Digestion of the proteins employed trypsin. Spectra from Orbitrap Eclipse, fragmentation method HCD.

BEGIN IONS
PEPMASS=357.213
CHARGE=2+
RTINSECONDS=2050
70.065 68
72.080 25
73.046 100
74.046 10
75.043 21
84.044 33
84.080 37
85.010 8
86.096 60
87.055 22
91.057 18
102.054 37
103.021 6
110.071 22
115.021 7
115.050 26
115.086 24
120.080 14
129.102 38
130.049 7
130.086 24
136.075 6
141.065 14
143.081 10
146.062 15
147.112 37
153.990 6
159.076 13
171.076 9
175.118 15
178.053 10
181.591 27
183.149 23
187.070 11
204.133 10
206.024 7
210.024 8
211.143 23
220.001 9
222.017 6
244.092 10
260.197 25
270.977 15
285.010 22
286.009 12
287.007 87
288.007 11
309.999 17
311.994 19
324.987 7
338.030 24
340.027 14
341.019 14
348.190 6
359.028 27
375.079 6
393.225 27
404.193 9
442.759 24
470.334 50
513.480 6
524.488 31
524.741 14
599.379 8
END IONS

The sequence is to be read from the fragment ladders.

In neutral form, the 2+ precursor at m/z 357.213 has a mass of 712.411 Da.

Take water plus a proton (19.018) as the start and read the y series from the C-terminus:
y1 147.112: +128.094 = K
y2 260.197: +113.085 = L/I
y4 470.334: +210.137 = a gap that could be L/I + P
y5 599.379: +129.045 = E
How far from the last y ion to MH+? 114.04 = possibly N, or G + G

b series (read from the N-terminus; start 1.007, a proton):
b(n) 115.050: +114.043 = possibly N, or G + G
b(n) 244.092: +129.042 = E

Putting the steps together: <gap 114.043>E<gap 210.137>LK. This is not a full sequence. L = Leu or Ile.

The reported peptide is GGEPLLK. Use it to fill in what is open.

GG weighs 114.043, for the gap of 114.043.
PL weighs 210.137, for the gap of 210.137.
Total: 712.412 Da calculated, 712.411 Da from the precursor.

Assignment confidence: 0.85
Assignments: 70.07 [imm P], 84.04 [imm E-H2O], 84.08 [imm K-NH3], 86.10 [imm L/I], 87.06 [a2+], 102.05 [imm E], 115.05 [b2+], 129.10 [y1-H2O+], 130.09 [y1-NH3+], 147.11 [y1+], 244.09 [b3+], 260.20 [y2+], 470.33 [y4+], 599.38 [y5+]